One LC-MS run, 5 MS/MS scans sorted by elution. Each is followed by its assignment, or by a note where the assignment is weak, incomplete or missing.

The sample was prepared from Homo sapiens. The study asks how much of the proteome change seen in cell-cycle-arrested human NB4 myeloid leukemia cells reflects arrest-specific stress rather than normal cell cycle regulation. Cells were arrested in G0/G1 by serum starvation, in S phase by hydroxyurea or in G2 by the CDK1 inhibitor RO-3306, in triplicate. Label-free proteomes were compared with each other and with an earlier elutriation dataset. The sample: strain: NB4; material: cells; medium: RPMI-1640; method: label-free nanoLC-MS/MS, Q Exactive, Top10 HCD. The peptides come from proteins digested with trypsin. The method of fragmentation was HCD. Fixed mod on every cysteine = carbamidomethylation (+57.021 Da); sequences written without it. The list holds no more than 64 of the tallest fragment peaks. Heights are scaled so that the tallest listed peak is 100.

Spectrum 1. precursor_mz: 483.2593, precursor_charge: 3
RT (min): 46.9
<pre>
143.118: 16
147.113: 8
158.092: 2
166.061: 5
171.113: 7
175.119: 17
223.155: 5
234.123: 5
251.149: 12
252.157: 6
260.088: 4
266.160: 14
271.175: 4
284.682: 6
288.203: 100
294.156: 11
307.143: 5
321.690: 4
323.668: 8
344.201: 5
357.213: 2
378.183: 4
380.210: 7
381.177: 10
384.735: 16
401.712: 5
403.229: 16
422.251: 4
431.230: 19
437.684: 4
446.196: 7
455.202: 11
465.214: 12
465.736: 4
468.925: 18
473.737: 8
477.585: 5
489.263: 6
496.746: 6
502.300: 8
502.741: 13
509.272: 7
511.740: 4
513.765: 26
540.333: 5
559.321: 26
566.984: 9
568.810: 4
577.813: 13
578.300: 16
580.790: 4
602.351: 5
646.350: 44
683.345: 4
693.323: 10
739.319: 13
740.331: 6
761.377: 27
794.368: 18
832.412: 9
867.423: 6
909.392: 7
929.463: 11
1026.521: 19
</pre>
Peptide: (carb)-LHKPPADSGVDLR
Reliability: high, 99%
Precursor mass error: -1.3 ppm
Residues the ladder does not order: none
Annotated peaks:
288.203,y2
646.350,y6
761.377,y7
559.321,y5
513.765,y10++
1026.521,y10
431.230,y12+++
175.119,y1
403.229,y3
266.160,a2
577.813,y11++
251.149,b4-H2O++
294.156,b2
929.463,y9
381.177,internal PPAD
832.412,y8
473.737,b9++
502.300,y4
344.201,b6++
401.712,b7++
477.585,precursor-NH3+++
422.251,b3
580.790,b11++
271.175,y2-NH3
568.810,y11-H2O++
260.088,internal DSG
158.092,y1-NH3

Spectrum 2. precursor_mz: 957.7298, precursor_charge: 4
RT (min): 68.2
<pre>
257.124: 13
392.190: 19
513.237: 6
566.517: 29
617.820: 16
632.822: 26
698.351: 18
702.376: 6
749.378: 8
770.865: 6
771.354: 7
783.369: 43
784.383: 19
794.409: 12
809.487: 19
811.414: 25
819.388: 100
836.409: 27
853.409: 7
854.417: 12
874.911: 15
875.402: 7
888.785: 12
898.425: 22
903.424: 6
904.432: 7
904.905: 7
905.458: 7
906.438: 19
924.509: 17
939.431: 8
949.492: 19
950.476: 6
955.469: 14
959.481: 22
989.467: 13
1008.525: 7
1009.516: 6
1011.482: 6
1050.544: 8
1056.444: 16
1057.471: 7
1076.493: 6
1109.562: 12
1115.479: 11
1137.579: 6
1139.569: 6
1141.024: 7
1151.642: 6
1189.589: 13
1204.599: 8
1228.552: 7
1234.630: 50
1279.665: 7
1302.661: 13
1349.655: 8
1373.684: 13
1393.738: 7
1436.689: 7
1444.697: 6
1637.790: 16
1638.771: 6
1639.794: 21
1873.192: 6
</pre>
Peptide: AQQEQLLLQKQ(deam)LQQQQQQPPSQLCTAPASSHER
Reliability: very low, 15%
Lower-ranked matches: AQQEQLLLQKQLQQQ(deam)QQQPPSQLCTAPASSHER - very low, 15%; AQQEQLLLQKQLQ(deam)QQQQQPPSQLCTAPASSHER - very low, 15%; AQQEQLLLQKQLQQ(deam)QQQQPPSQLCTAPASSHER - very low, 15%
Annotated peaks (best match):
819.388,y15++
783.369,y7
836.409,y8-H2O
392.190,y7++
698.351,b6
924.509,b8
1637.790,y15
874.911,y16-NH3++
955.469,y9
794.409,b7-NH3
854.417,y8
1115.479,y10
1228.552,y11
1011.482,y18++
770.865,y14++

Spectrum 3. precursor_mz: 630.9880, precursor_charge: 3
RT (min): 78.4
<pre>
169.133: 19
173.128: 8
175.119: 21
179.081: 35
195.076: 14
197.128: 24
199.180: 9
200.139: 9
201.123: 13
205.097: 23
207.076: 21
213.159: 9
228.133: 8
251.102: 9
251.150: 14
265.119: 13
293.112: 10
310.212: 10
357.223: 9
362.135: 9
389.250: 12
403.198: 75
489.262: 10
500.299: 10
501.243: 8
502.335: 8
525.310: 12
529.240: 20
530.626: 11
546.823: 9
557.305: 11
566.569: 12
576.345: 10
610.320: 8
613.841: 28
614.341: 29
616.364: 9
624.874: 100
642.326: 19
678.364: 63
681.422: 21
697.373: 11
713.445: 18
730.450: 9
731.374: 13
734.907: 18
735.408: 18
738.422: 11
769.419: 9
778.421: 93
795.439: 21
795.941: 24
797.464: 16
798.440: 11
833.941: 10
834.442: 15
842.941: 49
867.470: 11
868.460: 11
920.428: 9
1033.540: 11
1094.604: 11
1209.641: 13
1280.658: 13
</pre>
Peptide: (carb)-YESLELCRPVLQQGR
Reliability: high, 99%
Precursor mass error: +0.2 ppm
Residues the ladder does not order: C7-R8, P9-G14
Annotated peaks:
778.421,y13++
678.364,y11++
842.941,y14++
179.081,a1
614.341,y10++ isotope
613.841,y10++
207.076,b1
175.119,y1
735.408,y12++ isotope
734.907,y12++
797.464,y7
834.442,y14-H2O++ isotope
1209.641,y10-NH3
557.305,y9++
833.941,y14-H2O++
310.212,internal PVL
769.419,y13-H2O++

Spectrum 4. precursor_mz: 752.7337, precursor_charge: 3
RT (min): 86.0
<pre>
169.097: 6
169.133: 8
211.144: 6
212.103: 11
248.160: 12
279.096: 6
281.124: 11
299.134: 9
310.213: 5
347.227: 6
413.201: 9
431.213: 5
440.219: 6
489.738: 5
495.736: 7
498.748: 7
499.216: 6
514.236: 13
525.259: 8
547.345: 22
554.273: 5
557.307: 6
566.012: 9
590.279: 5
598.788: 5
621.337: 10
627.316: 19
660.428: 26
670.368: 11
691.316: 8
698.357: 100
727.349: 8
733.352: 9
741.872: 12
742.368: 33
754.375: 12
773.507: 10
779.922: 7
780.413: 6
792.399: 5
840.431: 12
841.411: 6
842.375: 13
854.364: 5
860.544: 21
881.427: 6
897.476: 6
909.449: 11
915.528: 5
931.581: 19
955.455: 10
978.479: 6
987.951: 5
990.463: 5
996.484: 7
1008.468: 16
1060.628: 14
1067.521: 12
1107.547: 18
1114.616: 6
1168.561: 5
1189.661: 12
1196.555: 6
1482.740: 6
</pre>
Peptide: RNQDLAPNSAEQ(deam)ASILSLVTK
Reliability: high, 99%
Precursor mass error: +1.6 ppm
Residues the ladder does not order: R1-D4, P7-N8, S17-L18, T20-K21
Annotated peaks:
698.357,b6
660.428,y6
547.345,y5
860.544,y8
627.316,b5
931.581,y9
1060.628,y10
514.236,b4
1189.661,y11
248.160,y2
1067.521,b10
281.124,internal PNS-H2O
909.449,b8
212.103,internal PN
773.507,y7
299.134,internal PNS
525.259,b10-H2O++
779.922,y15++
498.748,b9++
996.484,b9
169.097,internal AP
347.227,y3
499.216,internal PNSAE
978.479,b9-H2O
1196.555,b11
1168.561,a11
598.788,b11++
489.738,b9-H2O++
590.279,b11-NH3++

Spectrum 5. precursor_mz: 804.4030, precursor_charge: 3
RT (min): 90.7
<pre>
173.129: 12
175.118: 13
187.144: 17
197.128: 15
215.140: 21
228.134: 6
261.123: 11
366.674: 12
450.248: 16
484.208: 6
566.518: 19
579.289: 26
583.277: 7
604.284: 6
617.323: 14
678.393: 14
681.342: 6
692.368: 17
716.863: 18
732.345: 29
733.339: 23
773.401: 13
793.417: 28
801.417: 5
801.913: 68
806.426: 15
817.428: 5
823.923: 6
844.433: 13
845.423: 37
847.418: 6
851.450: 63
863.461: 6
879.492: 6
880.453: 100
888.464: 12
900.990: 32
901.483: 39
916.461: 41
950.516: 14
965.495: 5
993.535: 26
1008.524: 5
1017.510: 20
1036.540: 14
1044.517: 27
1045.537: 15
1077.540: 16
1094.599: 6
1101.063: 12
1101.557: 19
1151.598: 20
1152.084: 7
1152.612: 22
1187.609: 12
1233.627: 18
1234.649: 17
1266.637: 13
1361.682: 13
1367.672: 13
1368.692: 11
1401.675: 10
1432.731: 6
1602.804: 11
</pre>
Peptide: (carb)-RFEQQLAQTDGTLSTLEFQR
Reliability: high, 99%
Precursor mass error: -0.2 ppm
Residues the ladder does not order: R1-Q4, F18-Q19
Annotated peaks:
880.453,y7
916.461,b7
845.423,b6
732.345,b5
793.417,y6
1044.517,b8
993.535,y8
579.289,y4
1151.598,y10
692.368,y5
1077.540,y9-NH3
450.248,y3
1367.672,y12
175.118,y1
1266.637,y11
888.464,a7
366.674,b5++
604.284,b4
1094.599,y9
817.428,a6